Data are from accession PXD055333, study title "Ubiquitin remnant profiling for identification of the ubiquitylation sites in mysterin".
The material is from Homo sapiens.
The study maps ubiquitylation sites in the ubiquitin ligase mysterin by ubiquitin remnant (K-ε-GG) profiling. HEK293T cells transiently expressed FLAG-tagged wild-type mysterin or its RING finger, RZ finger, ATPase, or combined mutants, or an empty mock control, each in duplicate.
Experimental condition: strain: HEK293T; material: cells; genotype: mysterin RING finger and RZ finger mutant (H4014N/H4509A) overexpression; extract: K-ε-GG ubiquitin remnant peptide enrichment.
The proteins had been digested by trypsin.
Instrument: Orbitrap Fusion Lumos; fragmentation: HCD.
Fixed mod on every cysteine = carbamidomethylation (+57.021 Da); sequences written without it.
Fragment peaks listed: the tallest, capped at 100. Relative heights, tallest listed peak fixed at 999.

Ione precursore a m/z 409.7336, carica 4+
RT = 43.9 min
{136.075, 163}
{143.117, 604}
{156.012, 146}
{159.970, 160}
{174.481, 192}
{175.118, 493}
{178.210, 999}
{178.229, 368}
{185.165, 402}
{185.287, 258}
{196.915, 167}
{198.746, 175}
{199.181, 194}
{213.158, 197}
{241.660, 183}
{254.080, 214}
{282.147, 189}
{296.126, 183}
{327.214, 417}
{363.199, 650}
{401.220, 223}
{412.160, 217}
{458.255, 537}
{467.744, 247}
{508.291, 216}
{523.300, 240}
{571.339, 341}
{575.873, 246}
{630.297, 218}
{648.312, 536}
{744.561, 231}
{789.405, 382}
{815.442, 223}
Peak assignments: 175.118 (y1), 327.214 (b3), 363.199 (y3), 458.255 (b4), 467.744 (y8-H2O++), 571.339 (b5), 815.442 (y7)
Leading candidate: RAVMLLHTHTITSR
Confidence in the match: high
Modifications: none | Calculated monoisotopic mass: 1634.9039 Da | Error: +0.9 ppm | Share of listed intensity explained: 28% | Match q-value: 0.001 | Taxon: Homo sapiens | Precursor neutral mass: 1634.905 Da | Residues whose order the peaks leave open: R1-V3, L6-H7, T8-I11, T12-S13